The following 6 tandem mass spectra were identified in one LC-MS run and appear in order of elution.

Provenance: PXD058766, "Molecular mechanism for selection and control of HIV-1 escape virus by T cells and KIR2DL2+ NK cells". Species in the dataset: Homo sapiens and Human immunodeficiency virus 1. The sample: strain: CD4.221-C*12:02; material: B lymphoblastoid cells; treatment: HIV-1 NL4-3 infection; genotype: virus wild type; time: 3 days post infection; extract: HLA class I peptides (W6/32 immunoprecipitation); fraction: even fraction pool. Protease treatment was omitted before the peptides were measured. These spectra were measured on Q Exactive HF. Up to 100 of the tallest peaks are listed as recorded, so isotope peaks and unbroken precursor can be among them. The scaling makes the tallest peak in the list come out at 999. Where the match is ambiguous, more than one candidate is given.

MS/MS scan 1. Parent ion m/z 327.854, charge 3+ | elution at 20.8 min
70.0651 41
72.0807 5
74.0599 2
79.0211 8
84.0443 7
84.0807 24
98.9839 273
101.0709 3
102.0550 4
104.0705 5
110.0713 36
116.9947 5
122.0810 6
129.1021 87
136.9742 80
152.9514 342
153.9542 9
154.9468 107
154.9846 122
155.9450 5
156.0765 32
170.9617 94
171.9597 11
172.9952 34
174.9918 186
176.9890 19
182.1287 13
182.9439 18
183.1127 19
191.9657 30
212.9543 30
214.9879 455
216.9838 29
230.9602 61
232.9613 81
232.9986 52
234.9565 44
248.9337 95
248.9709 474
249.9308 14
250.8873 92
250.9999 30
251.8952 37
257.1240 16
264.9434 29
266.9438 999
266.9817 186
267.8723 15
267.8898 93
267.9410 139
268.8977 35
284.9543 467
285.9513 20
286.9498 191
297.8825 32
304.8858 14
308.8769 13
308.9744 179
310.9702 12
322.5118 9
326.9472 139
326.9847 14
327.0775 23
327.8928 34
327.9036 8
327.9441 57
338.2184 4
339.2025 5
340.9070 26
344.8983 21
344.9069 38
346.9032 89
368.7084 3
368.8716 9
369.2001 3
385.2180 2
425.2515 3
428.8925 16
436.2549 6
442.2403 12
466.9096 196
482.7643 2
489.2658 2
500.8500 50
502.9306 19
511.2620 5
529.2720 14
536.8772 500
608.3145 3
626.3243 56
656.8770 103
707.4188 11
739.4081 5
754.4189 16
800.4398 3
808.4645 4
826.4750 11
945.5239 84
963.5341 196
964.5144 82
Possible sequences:
  QVKPSGKTH (0.90)
Mods: none | Intensity explained: 4% | Bonds covered: 7 of 8 | Protein: Treacle protein (TCOF1, Q13428) | Location: 886-894
Ions assigned: 626.3243 -> y6, 70.0651 -> imm(P), 110.0713 -> imm(H), 156.0765 -> y1, 84.0807 -> imm(K-NH3), 257.1240 -> y2, 754.4189 -> y7, 529.2720 -> y5, 442.2403 -> y4, 707.4188 -> b7-H2O, 826.4750 -> b8, 84.0443 -> imm(Q-NH3), 436.2549 -> b4-NH3, 72.0807 -> imm(V), 339.2025 -> b3-NH3, 511.2620 -> y5-H2O, 808.4645 -> b8-H2O, 338.2184 -> b3-H2O, 101.0709 -> a1, 369.2001 -> y7-NH3++, 608.3145 -> y6-H2O, 368.7084 -> y7-H2O++, 385.2180 -> y3, 74.0599 -> imm(T)

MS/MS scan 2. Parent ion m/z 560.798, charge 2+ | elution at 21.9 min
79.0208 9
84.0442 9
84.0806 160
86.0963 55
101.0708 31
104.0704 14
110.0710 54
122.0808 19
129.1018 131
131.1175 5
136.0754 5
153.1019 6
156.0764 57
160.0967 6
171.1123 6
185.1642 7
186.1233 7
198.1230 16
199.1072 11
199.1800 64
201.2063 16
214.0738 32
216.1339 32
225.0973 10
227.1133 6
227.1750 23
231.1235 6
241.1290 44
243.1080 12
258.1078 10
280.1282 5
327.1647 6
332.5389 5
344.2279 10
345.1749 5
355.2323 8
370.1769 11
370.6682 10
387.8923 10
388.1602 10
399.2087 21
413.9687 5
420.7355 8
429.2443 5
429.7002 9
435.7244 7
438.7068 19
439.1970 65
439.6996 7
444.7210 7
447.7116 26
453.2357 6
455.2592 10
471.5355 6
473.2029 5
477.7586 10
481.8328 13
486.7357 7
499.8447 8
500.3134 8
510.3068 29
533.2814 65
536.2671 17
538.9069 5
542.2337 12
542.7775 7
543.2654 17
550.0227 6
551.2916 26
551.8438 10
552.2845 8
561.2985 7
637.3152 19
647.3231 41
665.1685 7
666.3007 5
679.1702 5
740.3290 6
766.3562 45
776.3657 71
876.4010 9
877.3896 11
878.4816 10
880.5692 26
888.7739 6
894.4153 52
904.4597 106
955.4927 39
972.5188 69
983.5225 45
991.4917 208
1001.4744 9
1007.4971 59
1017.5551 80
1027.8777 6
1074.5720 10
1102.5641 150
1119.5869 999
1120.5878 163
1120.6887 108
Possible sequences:
  LLQETHRSH (0.99)
Mods: none | Intensity explained: 23% | Bonds covered: 8 of 8 | Protein: Intron Large complex component GCFC2 (GCFC2, P16383) | Location: 281-289
Ions assigned: 1120.5878 -> parent, 439.1970 -> y7-NH3++, 199.1800 -> a2, 1007.4971 -> y8, 156.0764 -> y1, 86.0963 -> imm(L/I), 110.0710 -> imm(H), 894.4153 -> y7, 766.3562 -> y6, 101.0708 -> imm(Q), 447.7116 -> y7++, 227.1750 -> b2, 399.2087 -> y3, 637.3152 -> y5, 438.7068 -> y7-H2O++, 536.2671 -> y4, 243.1080 -> y2, 877.3896 -> y7-NH3, 878.4816 -> b7, 225.0973 -> y2-H2O, 84.0442 -> imm(E-H2O), 876.4010 -> y7-H2O, 552.2845 -> parent-NH3++, 355.2323 -> b3, 439.6996 -> y7-NH3++ iso1

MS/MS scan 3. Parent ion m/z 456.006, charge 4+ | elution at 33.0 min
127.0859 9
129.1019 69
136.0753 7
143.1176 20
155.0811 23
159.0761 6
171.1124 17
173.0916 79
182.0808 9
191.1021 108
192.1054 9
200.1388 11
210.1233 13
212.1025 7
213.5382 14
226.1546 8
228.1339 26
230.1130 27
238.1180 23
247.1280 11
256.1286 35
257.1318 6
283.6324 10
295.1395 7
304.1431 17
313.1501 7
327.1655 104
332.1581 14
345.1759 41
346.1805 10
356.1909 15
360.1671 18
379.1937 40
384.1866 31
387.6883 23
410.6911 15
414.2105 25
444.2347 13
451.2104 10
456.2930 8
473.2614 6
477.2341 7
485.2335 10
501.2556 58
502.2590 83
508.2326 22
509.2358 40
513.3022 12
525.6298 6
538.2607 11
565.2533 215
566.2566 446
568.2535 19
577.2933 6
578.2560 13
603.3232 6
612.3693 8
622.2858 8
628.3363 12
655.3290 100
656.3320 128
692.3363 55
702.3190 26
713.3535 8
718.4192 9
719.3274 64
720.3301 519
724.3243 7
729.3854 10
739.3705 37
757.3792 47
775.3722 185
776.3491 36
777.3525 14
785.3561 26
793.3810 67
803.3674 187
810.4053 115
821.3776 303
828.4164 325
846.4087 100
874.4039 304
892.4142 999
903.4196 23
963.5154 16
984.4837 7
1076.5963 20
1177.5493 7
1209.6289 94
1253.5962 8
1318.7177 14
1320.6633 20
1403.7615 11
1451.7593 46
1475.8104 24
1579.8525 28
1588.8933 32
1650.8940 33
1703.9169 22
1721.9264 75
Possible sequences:
  VAAKLEPKSFKHTHID (0.90)
Mods: none | Intensity explained: 7% | Bonds covered: 10 of 15 | Protein: Transmembrane 9 superfamily member 2 (TM9SF2, Q99805) | Location: 231-246
Ions assigned: 1209.6289 -> y10, 1721.9264 -> y15, 1451.7593 -> y12, 1650.8940 -> y14, 384.1866 -> y3, 1579.8525 -> y13, 1703.9169 -> y15-H2O, 143.1176 -> a2, 1320.6633 -> y11-H2O, 171.1124 -> b2, 247.1280 -> y2, 485.2335 -> y4, 622.2858 -> y5, 612.3693 -> b6, 984.4837 -> y8, 525.6298 -> b14+++

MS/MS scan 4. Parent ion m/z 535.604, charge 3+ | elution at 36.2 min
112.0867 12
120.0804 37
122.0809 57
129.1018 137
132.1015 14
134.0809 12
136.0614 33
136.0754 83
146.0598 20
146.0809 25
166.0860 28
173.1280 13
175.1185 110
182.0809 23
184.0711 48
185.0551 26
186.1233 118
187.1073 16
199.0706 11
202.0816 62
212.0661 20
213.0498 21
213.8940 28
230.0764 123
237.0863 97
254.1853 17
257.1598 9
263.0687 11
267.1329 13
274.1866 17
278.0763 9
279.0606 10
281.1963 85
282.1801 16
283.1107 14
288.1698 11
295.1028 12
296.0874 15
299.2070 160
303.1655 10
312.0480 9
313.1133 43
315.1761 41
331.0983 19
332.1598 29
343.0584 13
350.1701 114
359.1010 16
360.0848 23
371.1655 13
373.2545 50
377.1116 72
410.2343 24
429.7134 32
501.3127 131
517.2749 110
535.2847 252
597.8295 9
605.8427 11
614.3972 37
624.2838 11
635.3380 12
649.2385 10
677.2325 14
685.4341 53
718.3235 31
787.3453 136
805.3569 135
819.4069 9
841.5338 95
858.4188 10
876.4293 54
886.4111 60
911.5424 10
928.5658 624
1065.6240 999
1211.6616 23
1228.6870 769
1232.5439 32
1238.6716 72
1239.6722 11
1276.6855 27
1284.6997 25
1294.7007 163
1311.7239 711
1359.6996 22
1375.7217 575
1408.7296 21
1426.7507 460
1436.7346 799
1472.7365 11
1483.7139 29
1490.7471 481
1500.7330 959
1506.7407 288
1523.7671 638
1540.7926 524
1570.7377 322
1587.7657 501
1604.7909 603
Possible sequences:
  NDM[Oxidation]YHSRALQVVR (0.99)
Mods: oxidation on M3 | Intensity explained: 49% | Bonds covered: 12 of 12 | Protein: Cystatin-C (CST3, P01034) | Location: 65-77
Ions assigned: 1065.6240 -> y9, 1228.6870 -> y10, 1311.7239 -> y11-CH4SO, 928.5658 -> y8, 1604.7909 -> parent, 1375.7217 -> y11, 1490.7471 -> y12, 1426.7507 -> y12-CH4SO, 501.3127 -> y4, 230.0764 -> b2, 175.1185 -> y1, 841.5338 -> y7, 136.0754 -> imm(Y), 377.1116 -> b3, 202.0816 -> a2, 685.4341 -> y6, 373.2545 -> y3, 313.1133 -> b3-CH4SO, 315.1761 -> internal-SRA, 614.3972 -> y5, 1232.5439 -> b10, 410.2343 -> y10+++, 1211.6616 -> y10-NH3, 360.0848 -> b3-NH3, 213.0498 -> b2-NH3, 212.0661 -> b2-H2O, 274.1866 -> y2, 359.1010 -> b3-H2O, 677.2325 -> b5, 112.0867 -> imm(R-NH3), 1472.7365 -> y12-H2O, 605.8427 -> y10-H2O++, 649.2385 -> a5, 911.5424 -> y8-NH3, 257.1598 -> y2-NH3

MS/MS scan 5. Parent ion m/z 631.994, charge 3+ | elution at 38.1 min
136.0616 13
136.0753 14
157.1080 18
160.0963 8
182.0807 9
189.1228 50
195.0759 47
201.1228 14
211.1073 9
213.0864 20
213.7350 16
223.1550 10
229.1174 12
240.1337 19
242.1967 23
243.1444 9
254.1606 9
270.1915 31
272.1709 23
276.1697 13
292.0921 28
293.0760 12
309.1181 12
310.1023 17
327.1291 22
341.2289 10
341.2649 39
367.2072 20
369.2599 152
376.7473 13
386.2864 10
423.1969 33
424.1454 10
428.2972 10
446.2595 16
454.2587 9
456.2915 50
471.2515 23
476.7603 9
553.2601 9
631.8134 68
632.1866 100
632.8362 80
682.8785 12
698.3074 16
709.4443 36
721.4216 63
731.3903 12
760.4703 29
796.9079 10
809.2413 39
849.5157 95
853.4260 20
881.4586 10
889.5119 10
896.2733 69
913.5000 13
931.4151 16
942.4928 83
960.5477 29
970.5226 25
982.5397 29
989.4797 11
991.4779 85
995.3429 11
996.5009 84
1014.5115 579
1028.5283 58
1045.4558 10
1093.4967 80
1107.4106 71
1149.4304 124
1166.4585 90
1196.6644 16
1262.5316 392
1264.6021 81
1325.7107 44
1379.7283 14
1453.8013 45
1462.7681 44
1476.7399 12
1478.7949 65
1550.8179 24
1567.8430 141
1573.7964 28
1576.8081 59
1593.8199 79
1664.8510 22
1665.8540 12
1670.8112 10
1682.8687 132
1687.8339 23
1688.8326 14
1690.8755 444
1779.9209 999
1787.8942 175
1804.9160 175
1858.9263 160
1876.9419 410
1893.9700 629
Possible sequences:
  NPDNKEFAEKKFKEVA (0.99)
Mods: none | Intensity explained: 41% | Bonds covered: 12 of 15 | Protein: DnaJ homolog subfamily B member 2 (DNAJB2, P25686) | Location: 35-50
Ions assigned: 1779.9209 -> y15, 1893.9700 -> parent, 1804.9160 -> b15, 1787.8942 -> b15-NH3, 1567.8430 -> y13, 1682.8687 -> y14, 849.5157 -> y7, 721.4216 -> y6, 1576.8081 -> b13, 189.1228 -> y2, 195.0759 -> b2-NH3, 1453.8013 -> y12, 1325.7107 -> y11, 960.5477 -> y8-H2O, 1550.8179 -> y13-NH3, 1687.8339 -> b14-H2O, 1664.8510 -> y14-H2O, 327.1291 -> b3, 853.4260 -> b14++, 310.1023 -> b3-NH3, 446.2595 -> y4, 698.3074 -> b6, 1196.6644 -> y10, 1688.8326 -> b14-H2O iso1, 309.1181 -> b3-H2O, 1665.8540 -> y14-H2O iso1, 881.4586 -> y15-H2O++, 1045.4558 -> b9, 424.1454 -> b4-NH3

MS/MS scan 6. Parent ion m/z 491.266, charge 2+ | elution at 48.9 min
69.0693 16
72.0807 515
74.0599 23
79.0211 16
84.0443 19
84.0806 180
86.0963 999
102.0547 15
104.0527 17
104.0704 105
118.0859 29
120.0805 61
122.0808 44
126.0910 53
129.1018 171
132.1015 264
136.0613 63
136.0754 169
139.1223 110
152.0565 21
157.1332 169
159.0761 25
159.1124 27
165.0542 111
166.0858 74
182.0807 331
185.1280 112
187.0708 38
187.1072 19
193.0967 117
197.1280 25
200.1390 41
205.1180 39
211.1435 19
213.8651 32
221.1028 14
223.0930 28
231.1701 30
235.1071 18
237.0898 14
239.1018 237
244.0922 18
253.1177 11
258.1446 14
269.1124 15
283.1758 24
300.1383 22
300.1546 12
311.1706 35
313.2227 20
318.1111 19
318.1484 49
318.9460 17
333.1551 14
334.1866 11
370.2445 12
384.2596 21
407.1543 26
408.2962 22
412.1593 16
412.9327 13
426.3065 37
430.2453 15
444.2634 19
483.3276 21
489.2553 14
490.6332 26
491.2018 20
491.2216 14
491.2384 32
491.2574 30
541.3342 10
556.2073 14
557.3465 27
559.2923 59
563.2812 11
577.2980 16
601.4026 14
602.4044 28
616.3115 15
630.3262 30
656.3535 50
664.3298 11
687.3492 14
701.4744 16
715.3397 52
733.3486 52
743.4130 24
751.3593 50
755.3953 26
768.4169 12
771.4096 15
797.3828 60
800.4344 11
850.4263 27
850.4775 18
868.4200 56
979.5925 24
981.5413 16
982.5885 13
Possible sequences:
  KAFTESSVL (0.99)
Mods: none | Intensity explained: 41% | Bonds covered: 5 of 8 | Protein: Zinc finger protein 596 (ZNF596, Q8TC21) | Location: 370-378
Ions assigned: 86.0963 -> imm(L/I), 72.0807 -> imm(V), 132.1015 -> y1, 84.0806 -> imm(K-NH3), 120.0805 -> imm(F), 559.2923 -> b5-H2O, 733.3486 -> b7-H2O, 751.3593 -> b7, 200.1390 -> b2, 231.1701 -> y2, 850.4263 -> b8, 74.0599 -> imm(T), 84.0443 -> imm(E-H2O), 577.2980 -> b5, 102.0547 -> imm(E), 430.2453 -> b4-H2O, 664.3298 -> b6